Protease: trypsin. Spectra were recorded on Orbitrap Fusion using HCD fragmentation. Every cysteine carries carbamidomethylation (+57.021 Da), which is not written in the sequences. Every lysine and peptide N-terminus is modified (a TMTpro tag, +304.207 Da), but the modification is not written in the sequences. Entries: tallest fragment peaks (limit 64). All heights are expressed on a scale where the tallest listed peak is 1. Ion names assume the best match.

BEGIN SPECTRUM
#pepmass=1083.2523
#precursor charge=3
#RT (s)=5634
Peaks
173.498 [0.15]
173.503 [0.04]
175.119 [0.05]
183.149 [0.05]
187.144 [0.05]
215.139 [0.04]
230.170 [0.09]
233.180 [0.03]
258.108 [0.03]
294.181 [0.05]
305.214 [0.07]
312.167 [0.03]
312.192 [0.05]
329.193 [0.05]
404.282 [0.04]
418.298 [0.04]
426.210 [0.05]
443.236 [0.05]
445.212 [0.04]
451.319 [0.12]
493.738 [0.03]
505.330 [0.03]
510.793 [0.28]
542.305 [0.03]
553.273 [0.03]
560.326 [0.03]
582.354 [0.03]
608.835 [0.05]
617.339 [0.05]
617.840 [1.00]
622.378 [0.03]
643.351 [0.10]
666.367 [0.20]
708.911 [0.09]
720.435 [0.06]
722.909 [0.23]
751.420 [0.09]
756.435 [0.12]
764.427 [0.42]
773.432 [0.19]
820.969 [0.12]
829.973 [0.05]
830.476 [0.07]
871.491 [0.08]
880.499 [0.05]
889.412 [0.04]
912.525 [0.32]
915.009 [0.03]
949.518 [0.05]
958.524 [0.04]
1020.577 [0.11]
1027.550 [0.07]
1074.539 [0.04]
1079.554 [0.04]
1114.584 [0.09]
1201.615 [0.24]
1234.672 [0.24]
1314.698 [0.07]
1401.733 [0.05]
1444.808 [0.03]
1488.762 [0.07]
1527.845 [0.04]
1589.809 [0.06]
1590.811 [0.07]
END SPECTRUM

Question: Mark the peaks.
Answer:
- y1, 175.119
- internal LT-CO, 187.144
- internal LT, 215.139
- internal PLT-H2O, 294.181
- intact tag, 305.214
- y3-NH3, 312.167
- internal PLT, 312.192
- y3, 329.193
- y4-NH3, 426.210
- y4, 443.236
- b6++, 510.793
- y5, 542.305
- b7++, 560.326
- b8-H2O++, 608.835
- b8++, 617.840
- y6, 643.351
- b9++, 666.367
- b3-NH3, 720.435
- b10++, 722.909
- y7, 756.435
- b11-H2O++, 764.427
- b11++, 773.432
- b12-H2O++, 820.969
- b12++, 829.973
- b12++ M+1, 830.476
- b13-H2O++, 871.491
- b13++, 880.499
- y9, 912.525
- b14-H2O++, 915.009
- b15-H2O++, 958.524
- b6, 1020.577
- y10, 1027.550
- y11, 1114.584
- y12, 1201.615
- b8, 1234.672
- y13, 1314.698
- y14, 1401.733
- b10, 1444.808
- y15, 1488.762
- b11-H2O, 1527.845
- y16, 1589.809
- y16 M+1, 1590.811

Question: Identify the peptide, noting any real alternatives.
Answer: YRIPADVDPLTITSSLSSDGVLTVNGPR (high, 99%)